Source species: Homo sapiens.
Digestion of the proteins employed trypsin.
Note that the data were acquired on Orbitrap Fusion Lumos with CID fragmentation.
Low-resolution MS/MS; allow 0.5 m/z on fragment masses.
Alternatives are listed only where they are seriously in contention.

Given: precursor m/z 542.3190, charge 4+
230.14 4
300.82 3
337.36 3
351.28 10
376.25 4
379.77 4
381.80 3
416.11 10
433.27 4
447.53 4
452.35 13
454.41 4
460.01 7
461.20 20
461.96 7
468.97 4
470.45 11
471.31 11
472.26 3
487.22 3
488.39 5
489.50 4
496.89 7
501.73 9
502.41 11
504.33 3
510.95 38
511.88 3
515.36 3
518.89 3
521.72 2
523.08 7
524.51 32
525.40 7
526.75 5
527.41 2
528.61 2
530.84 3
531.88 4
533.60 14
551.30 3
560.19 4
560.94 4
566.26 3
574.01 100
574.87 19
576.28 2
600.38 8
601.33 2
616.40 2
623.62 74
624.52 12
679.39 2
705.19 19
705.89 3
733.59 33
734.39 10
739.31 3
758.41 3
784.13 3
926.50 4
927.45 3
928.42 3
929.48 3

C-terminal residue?
That is lysine (K).

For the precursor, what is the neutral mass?
Mass (neutral) 2165.247 Da, computed as (m/z − 1.00728) × 4.

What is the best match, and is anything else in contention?
LK(+229.16)ETGYVVERPSTTK(+229.16) (confident, 99%)

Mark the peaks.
[(574.01, "y8++"), (623.62, "y9++"), (510.95, "b7++"), (733.59, "y11++"), (524.51, "y7++"), (461.20, "b6++"), (705.19, "y10++"), (470.45, "y10+++"), (416.11, "y9+++"), (351.28, "b4++"), (501.73, "b7-H2O++ or b11+++"), (600.38, "b3"), (376.25, "y1"), (784.13, "y12++"), (758.41, "b5"), (601.33, "b3 iso1")]

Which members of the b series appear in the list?
b3, b4, b5, b6 and b7.